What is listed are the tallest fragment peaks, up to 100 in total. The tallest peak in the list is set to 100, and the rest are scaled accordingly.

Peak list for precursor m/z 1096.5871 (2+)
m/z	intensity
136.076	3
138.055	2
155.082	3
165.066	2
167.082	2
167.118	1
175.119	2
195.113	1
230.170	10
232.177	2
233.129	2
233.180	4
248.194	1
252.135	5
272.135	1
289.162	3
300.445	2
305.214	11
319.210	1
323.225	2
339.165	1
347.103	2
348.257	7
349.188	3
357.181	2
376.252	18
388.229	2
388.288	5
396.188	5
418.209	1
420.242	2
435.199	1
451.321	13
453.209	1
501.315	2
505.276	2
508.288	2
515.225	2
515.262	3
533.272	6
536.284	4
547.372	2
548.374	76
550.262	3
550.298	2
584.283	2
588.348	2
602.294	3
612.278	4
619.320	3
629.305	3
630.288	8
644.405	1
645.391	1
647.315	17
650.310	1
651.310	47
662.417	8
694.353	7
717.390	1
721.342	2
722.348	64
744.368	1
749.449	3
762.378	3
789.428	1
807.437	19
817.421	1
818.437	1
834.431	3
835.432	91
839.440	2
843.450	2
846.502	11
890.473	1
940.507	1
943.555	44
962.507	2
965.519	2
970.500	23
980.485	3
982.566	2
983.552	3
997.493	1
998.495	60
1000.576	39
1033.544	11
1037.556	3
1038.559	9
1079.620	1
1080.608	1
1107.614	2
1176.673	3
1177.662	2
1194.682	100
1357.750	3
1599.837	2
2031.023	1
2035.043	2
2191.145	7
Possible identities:
1) [+304.2071]-AC[+57.0215]DALYPPGPPSNPK[+304.2071]	high
Modifications: a TMTpro tag on the N-terminus, carbamidomethylation on C2 and a TMTpro tag on K15; Monoisotopic mass: 2191.1593 Da; Share of listed intensity explained: 81%; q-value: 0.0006; Observed mass: 2191.160 Da; Residues whose order the peaks leave open: none
Peaks accounted for: y9 1194.68; b5 835.43; y2 548.37; b4 722.35; b6 998.50; b3 651.31; y6 943.56; y7 1000.58; a6 970.50; a5 807.44; b1 376.25; y1 451.32; cleaved tag 305.21; y5 846.50; y3 662.42; a4 694.35; a1 348.26; internal PPGPPS 533.27; internal PPSN 396.19; internal PPG 252.14; b2 536.28; internal PG 155.08; y10 1357.75; y4 749.45; y9-H2O 1176.67; internal PPGP 349.19; internal PGPPSN 550.26; b6-H2O 980.49; y7-NH3 983.55; Imm-Y 136.08; y7-H2O 982.57; y9-NH3 1177.66; internal C[+57.0215]DA 347.10; a2 508.29; internal PP 195.11; y8-H2O 1079.62; b5-H2O 817.42; y3-NH3 645.39; y3-H2O 644.41; y8-NH3 1080.61; internal PP-CO 167.12; internal GPPS 339.17

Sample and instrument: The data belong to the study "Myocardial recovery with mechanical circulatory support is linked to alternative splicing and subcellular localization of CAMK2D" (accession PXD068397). This sample is of Homo sapiens origin. The study seeks molecular signatures of myocardial recovery (reverse remodeling) after left ventricular assist device support in heart failure. Paired pre- and post-LVAD myocardial samples from responders and non-responders, plus non-failing control hearts, were profiled by RNA-seq and TMT proteomics and phosphoproteomics, with follow-up in rodent cardiomyocytes and engineered heart tissues. Digestion: trypsin. Instrument of acquisition: Q Exactive HF-X. Fragment m/z values are singly charged equivalents where a charge could be assigned, and as recorded otherwise.